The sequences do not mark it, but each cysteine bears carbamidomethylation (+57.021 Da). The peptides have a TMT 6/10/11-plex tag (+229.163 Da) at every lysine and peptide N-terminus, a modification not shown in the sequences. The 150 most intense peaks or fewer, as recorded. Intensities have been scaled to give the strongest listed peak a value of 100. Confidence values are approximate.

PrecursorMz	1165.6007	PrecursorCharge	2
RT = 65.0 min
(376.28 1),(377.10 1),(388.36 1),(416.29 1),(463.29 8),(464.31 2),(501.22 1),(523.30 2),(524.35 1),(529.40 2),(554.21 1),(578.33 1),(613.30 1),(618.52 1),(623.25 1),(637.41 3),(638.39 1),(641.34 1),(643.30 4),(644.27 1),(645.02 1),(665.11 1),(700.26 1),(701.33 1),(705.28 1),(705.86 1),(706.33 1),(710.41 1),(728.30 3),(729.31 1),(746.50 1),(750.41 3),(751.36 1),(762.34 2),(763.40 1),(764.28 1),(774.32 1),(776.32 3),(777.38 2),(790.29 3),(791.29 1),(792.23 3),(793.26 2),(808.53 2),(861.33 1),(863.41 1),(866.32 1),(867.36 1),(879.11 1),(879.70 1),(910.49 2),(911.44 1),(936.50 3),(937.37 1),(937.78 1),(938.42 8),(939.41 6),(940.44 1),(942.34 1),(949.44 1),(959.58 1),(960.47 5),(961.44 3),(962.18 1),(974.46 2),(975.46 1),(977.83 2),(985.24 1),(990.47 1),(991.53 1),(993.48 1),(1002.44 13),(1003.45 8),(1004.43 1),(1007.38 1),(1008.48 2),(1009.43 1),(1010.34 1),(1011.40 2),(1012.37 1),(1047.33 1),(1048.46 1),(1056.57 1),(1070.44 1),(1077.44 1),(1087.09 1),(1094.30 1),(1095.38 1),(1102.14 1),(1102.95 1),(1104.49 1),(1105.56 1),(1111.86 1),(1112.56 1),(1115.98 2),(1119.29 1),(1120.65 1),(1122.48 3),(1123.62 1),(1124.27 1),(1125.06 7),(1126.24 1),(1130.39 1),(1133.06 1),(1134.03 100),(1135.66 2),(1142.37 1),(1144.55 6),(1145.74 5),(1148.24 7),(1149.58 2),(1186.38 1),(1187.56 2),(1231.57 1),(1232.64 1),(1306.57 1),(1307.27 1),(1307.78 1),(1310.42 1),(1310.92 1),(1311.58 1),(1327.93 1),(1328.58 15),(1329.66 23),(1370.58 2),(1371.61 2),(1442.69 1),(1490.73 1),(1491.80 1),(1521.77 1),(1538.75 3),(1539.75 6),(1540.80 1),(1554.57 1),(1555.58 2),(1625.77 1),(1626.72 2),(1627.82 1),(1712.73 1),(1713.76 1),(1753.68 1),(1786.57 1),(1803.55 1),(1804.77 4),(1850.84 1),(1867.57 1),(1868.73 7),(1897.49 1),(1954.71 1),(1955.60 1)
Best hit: M(+15.99)GPSSSPIPSPSPSPTDSK
Certainty: very likely, 90%
Modified residues: oxidation on M1; Elemental formula: C94[13C]8H166N22[15N]2O35S; Calculated monoisotopic mass: 2329.1877 Da; Intensity explained: 22%; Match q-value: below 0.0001; Order not shown by the fragments: M1-S6, P7-I8, P9-S10, P11-S12, P13-S14, P15-D17, S18-K19
Annotated peaks: 1328.58 [y11]; 1002.44 [b8]; 1003.45 [b8 13C]; 463.29 [y2]; 1144.55 [y9]; 1145.74 [y9 13C]; 960.47 [y7]; 776.32 [y5]; 961.44 [y7 13C]; 1538.75 [y13]; 792.23 [b6]; 974.46 [a8]; 777.38 [y5 13C]; 464.31 [y2 13C]; 793.26 [b6 13C]

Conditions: Sample: Mus musculus. Protein cleavage by trypsin. Run on Orbitrap Eclipse, fragmented with CID. MS2 resolution: low (0.5 m/z tolerance).